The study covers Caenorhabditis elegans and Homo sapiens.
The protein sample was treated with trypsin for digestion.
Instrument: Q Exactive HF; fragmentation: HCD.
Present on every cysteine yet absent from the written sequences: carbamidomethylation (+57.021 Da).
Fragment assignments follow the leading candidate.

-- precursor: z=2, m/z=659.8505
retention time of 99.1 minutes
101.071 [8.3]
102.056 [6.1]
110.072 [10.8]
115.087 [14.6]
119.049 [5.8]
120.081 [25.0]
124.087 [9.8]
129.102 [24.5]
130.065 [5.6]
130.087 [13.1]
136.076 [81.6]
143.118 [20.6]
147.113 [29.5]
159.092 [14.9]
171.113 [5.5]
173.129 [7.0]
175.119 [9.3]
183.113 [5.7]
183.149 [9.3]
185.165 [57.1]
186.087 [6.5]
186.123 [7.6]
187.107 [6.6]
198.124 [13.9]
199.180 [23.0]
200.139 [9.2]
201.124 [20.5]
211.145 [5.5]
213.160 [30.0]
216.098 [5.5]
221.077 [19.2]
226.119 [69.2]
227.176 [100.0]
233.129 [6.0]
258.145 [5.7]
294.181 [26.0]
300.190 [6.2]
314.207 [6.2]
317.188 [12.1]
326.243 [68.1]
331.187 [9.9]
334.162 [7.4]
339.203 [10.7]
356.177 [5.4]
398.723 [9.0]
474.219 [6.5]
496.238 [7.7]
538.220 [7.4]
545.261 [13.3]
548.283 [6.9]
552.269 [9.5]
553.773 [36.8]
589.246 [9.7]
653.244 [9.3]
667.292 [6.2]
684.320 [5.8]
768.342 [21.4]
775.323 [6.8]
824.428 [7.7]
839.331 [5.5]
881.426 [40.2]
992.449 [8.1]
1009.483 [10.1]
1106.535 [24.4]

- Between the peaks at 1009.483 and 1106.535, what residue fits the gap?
  A difference of 97.052 is observed; it matches proline (P), residue mass 97.053.

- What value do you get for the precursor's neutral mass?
  Evaluating 2 × (m/z − 1.00728) gives 1317.686 Da.

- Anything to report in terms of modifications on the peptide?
  No, none.

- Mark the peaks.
  147.113 y(1), 294.181 y(2), 552.269 y(4), 667.292 y(5), 768.342 y(6), 881.426 y(7), 1009.483 y(8), 1106.535 y(9), 553.773 y(9)^2, 213.160 b(2), 129.102 y(1)-H2O, 130.087 y(1)-NH3, 992.449 y(8)-NH3, 496.238 y(8)-H2O^2, 545.261 y(9)-NH3^2, 185.165 a(2), 339.203 int PQI, 684.320 int PQITDE, 101.071 imm. Q, 102.056 imm. E, 120.081 imm. F

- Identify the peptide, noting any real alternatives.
  IVPQITDEEFK - near certain, 99%

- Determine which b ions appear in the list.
  b2.

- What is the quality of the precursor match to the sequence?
  Computed m/z 659.8481, giving +3.6 ppm error.

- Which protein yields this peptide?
  SKA complex subunit 1 (ska-1, Q9XWS0, Caenorhabditis elegans), residues 122 to 132.

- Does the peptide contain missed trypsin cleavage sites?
  No.